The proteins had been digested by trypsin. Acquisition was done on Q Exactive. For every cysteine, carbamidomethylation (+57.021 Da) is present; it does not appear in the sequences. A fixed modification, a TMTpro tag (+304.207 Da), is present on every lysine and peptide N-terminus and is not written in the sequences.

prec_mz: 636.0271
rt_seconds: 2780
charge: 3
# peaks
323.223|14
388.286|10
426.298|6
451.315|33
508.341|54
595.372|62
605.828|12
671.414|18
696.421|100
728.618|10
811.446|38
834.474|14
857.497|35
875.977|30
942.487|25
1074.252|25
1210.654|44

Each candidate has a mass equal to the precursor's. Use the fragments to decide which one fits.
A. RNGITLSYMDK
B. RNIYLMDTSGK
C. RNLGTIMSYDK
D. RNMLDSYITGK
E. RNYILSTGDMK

Option B, RNIYLMDTSGK. b and y ions matched: 1 for A, 8 for B, 1 for C, 2 for D and 2 for E.

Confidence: very strong
Interpreted peaks: 451.315 y1; 508.341 y2; 595.372 y3; 605.828 b7++; 671.414 b3-NH3; 696.421 y4; 811.446 y5; 834.474 b4-NH3; 942.487 y6; 1210.654 b7